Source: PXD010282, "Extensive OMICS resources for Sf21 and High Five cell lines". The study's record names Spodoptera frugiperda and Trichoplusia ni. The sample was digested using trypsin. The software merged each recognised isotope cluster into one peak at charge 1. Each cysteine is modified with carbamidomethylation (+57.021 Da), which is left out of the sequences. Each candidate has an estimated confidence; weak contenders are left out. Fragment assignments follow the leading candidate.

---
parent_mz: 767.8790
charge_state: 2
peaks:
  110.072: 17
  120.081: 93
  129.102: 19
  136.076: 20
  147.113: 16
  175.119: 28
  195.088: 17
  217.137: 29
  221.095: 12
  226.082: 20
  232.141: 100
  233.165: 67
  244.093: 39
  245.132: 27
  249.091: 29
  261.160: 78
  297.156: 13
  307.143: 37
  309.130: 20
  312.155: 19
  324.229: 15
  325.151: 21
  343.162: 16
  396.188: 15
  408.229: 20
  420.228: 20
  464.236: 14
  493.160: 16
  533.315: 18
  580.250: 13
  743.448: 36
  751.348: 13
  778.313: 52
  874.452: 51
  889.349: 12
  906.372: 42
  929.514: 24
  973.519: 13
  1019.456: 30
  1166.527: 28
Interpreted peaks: {"147.113": "y1 +K", "307.143": "y2 +C", "420.228": "y3 +L", "533.315": "y4 +L", "743.448": "y6 +PI", "929.514": "y8 +GE", "249.091": "b2 +M(ox)T", "493.160": "b4 +DE", "129.102": "y1-H2O", "221.095": "a2"}
Candidates, best first:
- M(ox)TDEIGEPILLCK, probability 99%
PTMs: oxidation on M1 | Calculated mass: 1533.7419 Da | Error: +1.0 ppm | Protein: Asparagine--tRNA ligase, cytoplasmic (LOC118274672, A0A2H1VNU9) | Position in protein: 430-442 | Species: Spodoptera frugiperda